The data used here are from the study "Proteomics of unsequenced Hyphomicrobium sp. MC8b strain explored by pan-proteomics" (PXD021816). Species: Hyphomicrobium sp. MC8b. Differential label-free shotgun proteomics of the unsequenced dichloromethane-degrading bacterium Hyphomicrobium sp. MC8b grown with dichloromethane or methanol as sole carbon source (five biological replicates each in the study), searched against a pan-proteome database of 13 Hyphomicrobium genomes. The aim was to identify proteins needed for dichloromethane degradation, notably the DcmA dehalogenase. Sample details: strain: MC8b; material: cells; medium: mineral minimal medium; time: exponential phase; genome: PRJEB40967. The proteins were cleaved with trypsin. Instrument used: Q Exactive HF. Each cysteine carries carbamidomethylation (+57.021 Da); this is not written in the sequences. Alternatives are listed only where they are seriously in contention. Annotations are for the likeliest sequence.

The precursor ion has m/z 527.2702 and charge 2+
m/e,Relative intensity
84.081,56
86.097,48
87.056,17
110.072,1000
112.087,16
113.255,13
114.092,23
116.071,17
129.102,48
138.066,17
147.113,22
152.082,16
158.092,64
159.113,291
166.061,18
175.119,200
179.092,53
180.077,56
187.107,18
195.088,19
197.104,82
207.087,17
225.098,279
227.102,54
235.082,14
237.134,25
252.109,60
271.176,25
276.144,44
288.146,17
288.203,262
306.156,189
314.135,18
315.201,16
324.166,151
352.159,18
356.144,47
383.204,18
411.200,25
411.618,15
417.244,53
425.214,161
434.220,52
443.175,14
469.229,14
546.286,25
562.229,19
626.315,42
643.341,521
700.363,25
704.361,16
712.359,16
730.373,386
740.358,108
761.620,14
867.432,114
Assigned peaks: 175.119 y(1) | 288.203 y(2) | 417.244 y(3) | 546.286 y(4) | 643.341 y(5) | 730.373 y(6) | 867.432 y(7) | 434.220 y(7)^2 | 187.107 b(2) | 324.166 b(3) | 411.200 b(4) | 158.092 y(1)-NH3 | 271.176 y(2)-NH3 | 626.315 y(5)-NH3 | 712.359 y(6)-H2O | 425.214 y(7)-H2O^2 | 306.156 b(3)-H2O | 159.113 a(2) | 383.204 a(4) | 197.104 int HS-CO | 207.087 int HS-H2O | 225.098 int HS | 227.102 int PE | 237.134 int VH | 314.135 int SPE | 356.144 int PEE | 443.175 int SPEE | 469.229 int PEEL | 86.097 Imm-L/I | 110.072 Imm-H | 112.087 Imm-R-NH3
Proposed sequence: SVHSPEELR
ID confidence: 0.99
Molecular formula: C44H72N14O16
Precursor mass error: +0.7 ppm
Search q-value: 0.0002
Protein match: DNA-binding transcriptional regulator, AcrR family (SAMN04488557_0444, A0A1I7MVE8)
Observed mass: 1052.526 Da